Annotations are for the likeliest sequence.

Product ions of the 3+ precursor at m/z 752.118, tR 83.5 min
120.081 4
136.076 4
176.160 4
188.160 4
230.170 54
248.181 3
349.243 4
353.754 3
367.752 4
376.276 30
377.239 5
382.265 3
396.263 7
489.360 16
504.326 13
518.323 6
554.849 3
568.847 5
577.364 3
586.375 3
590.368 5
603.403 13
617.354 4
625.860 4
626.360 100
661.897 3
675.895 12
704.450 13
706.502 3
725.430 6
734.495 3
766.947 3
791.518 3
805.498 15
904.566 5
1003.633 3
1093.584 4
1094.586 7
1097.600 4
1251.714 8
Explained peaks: immonium F = 120.081 | tag ion = 230.170 | a1 = 349.243 | b2^2 = 367.752 | y1 = 376.276 | b1 = 377.239 | b3^2 = 396.263 | y2 = 489.360 | b5^2 = 518.323 | b6^2 = 568.847 | y3-NH3 = 586.375 | y3 = 603.403 | b7-H2O^2 = 617.354 | b7^2 = 626.360 | b8^2 = 675.895 | y4 = 704.450 | a2 = 706.502 | b9^2 = 725.430 | b2 = 734.495 | b10-H2O^2 = 766.947 | b3 = 791.518 | y5 = 805.498 | y6 = 904.566 | y7 = 1003.633 | b7 = 1251.714
Likeliest peptide: [TMT6plex]-FK[TMT6plex]GPFTDVVTTNLK[TMT6plex]
How sure: 0.99
PTMs: a TMT 6/10/11-plex tag on the N-terminus, a TMT 6/10/11-plex tag on K2 and a TMT 6/10/11-plex tag on K14
Monoisotopic mass: 2253.3341 Da
Explained intensity: 83%
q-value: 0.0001
Organism: Mus musculus
Precursor neutral mass: 2253.332 Da

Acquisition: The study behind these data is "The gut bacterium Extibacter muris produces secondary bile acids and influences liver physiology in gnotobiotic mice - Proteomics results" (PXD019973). The biological source of the sample is Mus musculus. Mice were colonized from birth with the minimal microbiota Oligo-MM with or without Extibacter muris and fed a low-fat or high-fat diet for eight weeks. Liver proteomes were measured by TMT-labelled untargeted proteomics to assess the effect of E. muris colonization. Sample details: material: liver. The sample was digested using trypsin. The instrument used was Q Exactive HF.